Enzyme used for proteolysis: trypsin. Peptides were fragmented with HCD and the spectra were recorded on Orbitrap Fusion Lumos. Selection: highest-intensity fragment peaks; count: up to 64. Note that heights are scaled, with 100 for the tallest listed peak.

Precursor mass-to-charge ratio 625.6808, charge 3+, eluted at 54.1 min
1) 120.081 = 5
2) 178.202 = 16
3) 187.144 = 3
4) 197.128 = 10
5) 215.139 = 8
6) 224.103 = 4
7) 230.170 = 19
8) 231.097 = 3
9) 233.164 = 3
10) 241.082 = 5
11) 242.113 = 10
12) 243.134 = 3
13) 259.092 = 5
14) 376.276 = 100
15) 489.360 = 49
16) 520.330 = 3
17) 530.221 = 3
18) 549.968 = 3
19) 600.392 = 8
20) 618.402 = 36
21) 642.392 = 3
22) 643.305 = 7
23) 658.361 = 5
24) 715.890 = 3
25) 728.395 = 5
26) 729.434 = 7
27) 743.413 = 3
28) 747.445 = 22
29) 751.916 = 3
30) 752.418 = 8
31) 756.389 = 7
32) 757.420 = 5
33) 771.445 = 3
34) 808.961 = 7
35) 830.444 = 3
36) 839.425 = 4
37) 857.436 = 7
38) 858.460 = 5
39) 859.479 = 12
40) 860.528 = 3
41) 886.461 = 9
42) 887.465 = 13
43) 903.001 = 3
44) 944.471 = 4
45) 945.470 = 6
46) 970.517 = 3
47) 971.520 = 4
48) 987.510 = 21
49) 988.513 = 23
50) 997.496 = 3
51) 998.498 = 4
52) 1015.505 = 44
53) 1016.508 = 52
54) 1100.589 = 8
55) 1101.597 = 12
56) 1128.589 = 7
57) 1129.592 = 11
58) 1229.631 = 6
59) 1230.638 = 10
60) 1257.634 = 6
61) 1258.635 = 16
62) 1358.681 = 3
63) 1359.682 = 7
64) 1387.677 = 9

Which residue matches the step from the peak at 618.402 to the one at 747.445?
Observed 129.043, residue mass 129.043, matched to glutamate (E).

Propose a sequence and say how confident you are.
ASTLLRDEELEEIK[TMT6plex]
Confidence: almost certain

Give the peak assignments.
187.144 int TL-CO
197.128 int TL-H2O
215.139 int TL
230.170 intact tag
231.097 int EE-CO
241.082 int EE-H2O
242.113 b3-H2O
243.134 int EL
259.092 int EE
376.276 y1
489.360 y2
530.221 int RDEE
600.392 y3-H2O
618.402 y3
642.392 b6
729.434 y4-H2O
747.445 y4
751.916 y10++
757.420 b7
860.528 y5
886.461 b8
987.510 a9
988.513 a9 M+1
997.496 b9-H2O
1015.505 b9
1016.508 b9 M+1
1100.589 a10
1101.597 y7-NH3
1128.589 b10
1229.631 a11
1257.634 b11

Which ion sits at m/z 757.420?
m/z 757.420 is labelled b7, which refers to the first 7 residues (ASTLLRD), charge 1+.